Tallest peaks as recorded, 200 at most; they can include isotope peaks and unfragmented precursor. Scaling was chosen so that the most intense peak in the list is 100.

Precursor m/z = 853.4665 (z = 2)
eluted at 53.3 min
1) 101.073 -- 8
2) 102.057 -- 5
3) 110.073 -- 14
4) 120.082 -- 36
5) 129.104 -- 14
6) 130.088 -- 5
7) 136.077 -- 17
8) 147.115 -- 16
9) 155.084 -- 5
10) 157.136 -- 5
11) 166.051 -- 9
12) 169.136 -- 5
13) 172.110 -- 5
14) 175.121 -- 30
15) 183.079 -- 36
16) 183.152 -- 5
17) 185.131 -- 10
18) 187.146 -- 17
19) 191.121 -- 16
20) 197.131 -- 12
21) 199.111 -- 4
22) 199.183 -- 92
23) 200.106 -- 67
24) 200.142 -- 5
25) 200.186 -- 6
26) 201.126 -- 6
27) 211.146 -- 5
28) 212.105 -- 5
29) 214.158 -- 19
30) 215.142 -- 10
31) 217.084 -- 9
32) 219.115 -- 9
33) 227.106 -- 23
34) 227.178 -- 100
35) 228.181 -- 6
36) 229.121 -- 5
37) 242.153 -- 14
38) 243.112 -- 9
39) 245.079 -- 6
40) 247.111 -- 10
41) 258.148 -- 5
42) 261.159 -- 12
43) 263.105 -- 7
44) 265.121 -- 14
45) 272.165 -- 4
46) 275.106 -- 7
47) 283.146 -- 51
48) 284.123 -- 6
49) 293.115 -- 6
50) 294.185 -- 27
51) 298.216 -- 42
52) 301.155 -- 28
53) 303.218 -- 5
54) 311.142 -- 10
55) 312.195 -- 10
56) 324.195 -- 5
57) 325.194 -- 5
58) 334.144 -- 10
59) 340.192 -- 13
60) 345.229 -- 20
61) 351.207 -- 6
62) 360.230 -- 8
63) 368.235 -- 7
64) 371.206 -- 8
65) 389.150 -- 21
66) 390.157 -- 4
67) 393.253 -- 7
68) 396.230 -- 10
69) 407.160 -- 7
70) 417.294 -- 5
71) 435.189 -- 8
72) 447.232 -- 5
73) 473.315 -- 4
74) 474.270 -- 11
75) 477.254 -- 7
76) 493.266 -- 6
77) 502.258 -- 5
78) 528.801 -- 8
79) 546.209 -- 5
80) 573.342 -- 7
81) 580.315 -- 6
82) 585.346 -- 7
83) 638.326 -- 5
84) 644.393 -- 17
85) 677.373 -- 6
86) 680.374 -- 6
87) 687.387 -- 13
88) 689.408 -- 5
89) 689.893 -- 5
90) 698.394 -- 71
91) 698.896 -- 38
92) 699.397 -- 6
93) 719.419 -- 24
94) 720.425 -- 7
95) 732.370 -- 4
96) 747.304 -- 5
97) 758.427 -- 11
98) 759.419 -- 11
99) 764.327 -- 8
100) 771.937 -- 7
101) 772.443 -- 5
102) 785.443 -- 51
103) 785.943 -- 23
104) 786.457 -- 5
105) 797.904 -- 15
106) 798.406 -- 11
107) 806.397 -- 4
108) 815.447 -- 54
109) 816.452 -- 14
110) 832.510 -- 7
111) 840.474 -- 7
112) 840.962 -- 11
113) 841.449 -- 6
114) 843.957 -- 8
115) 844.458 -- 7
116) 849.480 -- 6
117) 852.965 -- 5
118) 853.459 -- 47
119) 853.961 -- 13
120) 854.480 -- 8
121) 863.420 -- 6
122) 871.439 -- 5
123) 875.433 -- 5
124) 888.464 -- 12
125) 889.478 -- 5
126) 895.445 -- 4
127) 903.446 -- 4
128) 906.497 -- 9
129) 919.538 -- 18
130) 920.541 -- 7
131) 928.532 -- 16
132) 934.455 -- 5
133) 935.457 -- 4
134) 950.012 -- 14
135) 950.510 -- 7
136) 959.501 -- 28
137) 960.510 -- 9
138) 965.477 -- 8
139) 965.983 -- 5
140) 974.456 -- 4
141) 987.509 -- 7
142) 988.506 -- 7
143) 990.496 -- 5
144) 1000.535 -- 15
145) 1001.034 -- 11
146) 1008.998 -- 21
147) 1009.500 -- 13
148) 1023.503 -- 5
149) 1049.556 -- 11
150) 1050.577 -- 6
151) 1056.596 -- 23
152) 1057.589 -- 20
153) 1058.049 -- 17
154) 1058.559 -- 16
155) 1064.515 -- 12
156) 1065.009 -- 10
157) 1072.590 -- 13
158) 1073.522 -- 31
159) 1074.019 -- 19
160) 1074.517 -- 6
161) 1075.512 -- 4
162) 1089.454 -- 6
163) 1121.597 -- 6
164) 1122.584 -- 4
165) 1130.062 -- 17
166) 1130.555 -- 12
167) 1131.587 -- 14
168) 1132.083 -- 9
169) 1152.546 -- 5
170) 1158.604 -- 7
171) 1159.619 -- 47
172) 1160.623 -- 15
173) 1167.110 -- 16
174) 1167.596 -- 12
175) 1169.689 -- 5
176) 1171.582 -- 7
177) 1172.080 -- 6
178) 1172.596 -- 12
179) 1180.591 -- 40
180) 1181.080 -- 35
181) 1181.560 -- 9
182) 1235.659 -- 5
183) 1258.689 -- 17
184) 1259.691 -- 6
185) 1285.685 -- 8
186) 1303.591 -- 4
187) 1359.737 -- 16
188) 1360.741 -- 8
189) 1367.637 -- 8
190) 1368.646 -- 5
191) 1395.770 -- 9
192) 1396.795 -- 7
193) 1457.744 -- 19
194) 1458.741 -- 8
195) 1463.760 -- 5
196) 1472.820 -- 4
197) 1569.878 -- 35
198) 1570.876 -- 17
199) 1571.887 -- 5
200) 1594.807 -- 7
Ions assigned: 147.12 -> y1 +K, 294.19 -> y2 +F, 393.25 -> y3 +V, 719.42 -> y6 +PQT, 832.51 -> y7 +L, 919.54 -> y8 +S, 1056.60 -> y9 +H, 528.80 -> y9++, 1169.69 -> y10 +I, 585.35 -> y10++, 1395.77 -> y12 +PE, 698.39 -> y12++, 771.94 -> y13++ +F, 311.14 -> b2 +YF, 987.51 -> b8, 129.10 -> y1-H2O, 130.09 -> y1-NH3, 283.15 -> a2, 853.46 -> parent++, 101.07 -> immonium Q, 102.06 -> immonium E, 110.07 -> immonium H, 120.08 -> immonium F, 136.08 -> immonium Y, 698.90 -> y12++ isotope, 699.40 -> y12++ 2nd isotope, 720.43 -> y6 isotope, 772.44 -> y13++ isotope, 853.96 -> parent++ isotope, 920.54 -> y8 isotope, 988.51 -> b8 isotope
First choice: YFPEIHSLPQTVFK 99%
Modifications: none
Formula: C83H120N18O21
Theoretical neutral mass: 1704.8875 Da
Share of listed intensity explained: 20%
Cleavages seen: 10 of 13
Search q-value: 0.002
Order not fixed by the main ion series: P3-E4, P9-T11
Further peaks fit a co-eluting peptide: EYNLEATGVTLSQEQYDFVSHK, charge 3, m/z 853.42; its peaks: 293.12 -> b2, 371.21 -> y3, 407.16 -> b3, 895.45 -> y7, 1023.50 -> y8, 1152.55 -> y9, 1367.64 -> y11

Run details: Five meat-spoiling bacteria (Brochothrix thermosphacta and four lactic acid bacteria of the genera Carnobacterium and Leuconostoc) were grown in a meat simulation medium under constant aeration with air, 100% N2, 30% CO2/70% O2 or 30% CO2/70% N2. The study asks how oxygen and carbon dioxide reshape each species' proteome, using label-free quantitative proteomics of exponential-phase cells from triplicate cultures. Recorded for this sample: material: bacterial cells; medium: meat simulation medium; time: exponential growth phase. Digestion enzyme: trypsin. Note that the data were acquired on Q Exactive HF-X with HCD fragmentation.